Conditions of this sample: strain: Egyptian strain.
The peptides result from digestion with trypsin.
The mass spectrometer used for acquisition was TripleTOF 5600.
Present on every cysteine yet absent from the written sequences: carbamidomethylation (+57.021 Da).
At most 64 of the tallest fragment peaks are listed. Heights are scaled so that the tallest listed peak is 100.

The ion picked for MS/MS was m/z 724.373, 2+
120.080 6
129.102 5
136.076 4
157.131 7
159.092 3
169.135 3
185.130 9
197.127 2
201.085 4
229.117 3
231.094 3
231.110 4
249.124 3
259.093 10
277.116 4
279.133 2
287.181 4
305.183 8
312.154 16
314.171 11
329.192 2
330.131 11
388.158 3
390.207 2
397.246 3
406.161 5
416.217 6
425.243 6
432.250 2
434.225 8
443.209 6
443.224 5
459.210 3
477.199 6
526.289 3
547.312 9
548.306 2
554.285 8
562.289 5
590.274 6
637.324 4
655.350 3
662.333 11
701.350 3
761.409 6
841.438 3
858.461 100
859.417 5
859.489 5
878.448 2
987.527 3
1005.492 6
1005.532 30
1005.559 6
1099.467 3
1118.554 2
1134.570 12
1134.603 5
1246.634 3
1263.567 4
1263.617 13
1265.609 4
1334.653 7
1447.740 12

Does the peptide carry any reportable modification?
Nope.

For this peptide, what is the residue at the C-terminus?
Lysine [K].

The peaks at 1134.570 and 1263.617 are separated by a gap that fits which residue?
The gap amounts to 129.047; the matching residue is glutamate (E) at residue mass 129.043.

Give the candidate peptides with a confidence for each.
* IAEEFPVDLETGK [firm]

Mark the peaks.
y8: 858.461
y9: 1005.532
internal PVD: 312.154
y11: 1263.617
y10: 1134.570
parent: 1447.740
b3: 314.171
internal AEE: 330.131
y6: 662.333
internal EE: 259.093
b2: 185.130
y5: 547.312
y3: 305.183
y4: 434.225
internal PVDLE: 554.285
y12: 1334.653
a2: 157.131
b5: 590.274
internal AEEF: 477.199
y4-H2O: 416.217
b4: 443.209
imm. F: 120.080
y7: 761.409
internal PVDL: 425.243
internal EEF: 406.161
a5: 562.289
y1-H2O: 129.102
y9-H2O: 987.527
internal DL: 229.117
internal DLET: 459.210
y8-NH3: 841.438

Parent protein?
Pyruvate carboxylase (PYC1_1, A0A094ZHZ7), residues 1053 to 1065.

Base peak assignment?
At m/z 858.461 the ion is y8, which denotes the last 8 residues (PVDLETGK), charge 1+.

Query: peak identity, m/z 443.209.
The peak at m/z 443.209 comes from b4, that is, the first 4 residues (IAEE), charge 1+.